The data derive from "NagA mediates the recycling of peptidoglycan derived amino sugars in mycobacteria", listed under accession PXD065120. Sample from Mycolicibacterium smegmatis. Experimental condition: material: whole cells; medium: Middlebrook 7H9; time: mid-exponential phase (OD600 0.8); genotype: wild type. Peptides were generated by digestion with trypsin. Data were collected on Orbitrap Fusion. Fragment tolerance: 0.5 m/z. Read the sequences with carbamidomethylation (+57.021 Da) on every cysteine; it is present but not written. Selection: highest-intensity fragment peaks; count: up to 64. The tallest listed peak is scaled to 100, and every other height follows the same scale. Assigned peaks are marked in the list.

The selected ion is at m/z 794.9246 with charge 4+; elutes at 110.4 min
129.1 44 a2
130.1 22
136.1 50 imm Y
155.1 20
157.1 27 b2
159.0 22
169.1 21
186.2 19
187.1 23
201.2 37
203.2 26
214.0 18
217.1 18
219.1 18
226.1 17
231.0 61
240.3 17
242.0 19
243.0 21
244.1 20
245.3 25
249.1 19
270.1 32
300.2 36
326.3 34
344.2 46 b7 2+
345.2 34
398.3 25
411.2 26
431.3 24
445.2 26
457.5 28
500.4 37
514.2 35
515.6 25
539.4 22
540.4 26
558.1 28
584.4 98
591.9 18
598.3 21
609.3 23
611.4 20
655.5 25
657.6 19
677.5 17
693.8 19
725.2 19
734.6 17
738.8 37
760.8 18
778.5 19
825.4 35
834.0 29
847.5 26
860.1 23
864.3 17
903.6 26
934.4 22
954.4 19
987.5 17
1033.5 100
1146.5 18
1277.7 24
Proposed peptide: GVDTSNLLISADAHLLMPYHVAIDKVVER, low, 45%; alternatively YLTALGMPAVEAHEAELVAAALEGLAGVPGVR isolated at M+1, very low, 20%; alternatively another sequence or form, very low, 35%
More than one peptide fits the precursor and some of the fragments.
Neutral mass: 3175.669 Da